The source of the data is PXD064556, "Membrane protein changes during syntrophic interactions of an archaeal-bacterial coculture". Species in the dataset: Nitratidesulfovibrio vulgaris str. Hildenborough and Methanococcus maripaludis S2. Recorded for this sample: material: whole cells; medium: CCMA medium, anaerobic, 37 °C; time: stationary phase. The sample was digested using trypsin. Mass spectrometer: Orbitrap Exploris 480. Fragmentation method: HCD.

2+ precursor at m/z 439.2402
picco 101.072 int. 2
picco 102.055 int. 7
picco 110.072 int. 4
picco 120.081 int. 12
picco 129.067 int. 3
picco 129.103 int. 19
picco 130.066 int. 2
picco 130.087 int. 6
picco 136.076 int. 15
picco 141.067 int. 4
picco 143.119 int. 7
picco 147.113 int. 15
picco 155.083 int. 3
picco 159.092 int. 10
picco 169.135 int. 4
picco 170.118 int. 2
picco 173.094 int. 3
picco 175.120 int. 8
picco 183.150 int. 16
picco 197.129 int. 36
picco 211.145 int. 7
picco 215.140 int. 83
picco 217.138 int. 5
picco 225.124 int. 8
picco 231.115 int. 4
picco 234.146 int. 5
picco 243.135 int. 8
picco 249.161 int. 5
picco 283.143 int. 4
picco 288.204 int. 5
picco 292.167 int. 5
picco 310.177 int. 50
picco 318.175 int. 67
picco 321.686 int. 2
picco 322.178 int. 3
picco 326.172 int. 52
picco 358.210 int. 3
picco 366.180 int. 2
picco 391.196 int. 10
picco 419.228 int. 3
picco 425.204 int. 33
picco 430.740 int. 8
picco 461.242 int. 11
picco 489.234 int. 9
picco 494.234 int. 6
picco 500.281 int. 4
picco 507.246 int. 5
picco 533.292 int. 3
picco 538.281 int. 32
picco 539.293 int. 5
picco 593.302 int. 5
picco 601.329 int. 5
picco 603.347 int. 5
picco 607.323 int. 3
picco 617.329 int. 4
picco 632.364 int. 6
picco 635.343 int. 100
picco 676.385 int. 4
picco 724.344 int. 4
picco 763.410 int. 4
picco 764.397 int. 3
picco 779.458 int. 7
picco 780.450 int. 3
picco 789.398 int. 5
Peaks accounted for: 635.343 [y5], 215.140 [a2], 318.175 [y5++], 326.172 [int PID], 310.177 [y2], 425.204 [y3], 129.103 [y1-H2O], 183.150 [int LP-CO], 147.113 [y1], 136.076 [imm. Y], 489.234 [int PIDY], 243.135 [b2], 225.124 [b2-H2O], 211.145 [int LP], 102.055 [a1], 130.087 [y1-NH3], 292.167 [y2-H2O], 617.329 [y5-H2O], 322.178 [b3-H2O]
Peptide: ELPIDYK - high
Molecular formula: C41H64N8O13
Precursor mass error: +7.5 ppm
Protein: Small ribosomal subunit protein bS18 (rpsR, Q72DH2)
Position in protein: 21-27
Species: Nitratidesulfovibrio vulgaris
Measured neutral mass: 876.466 Da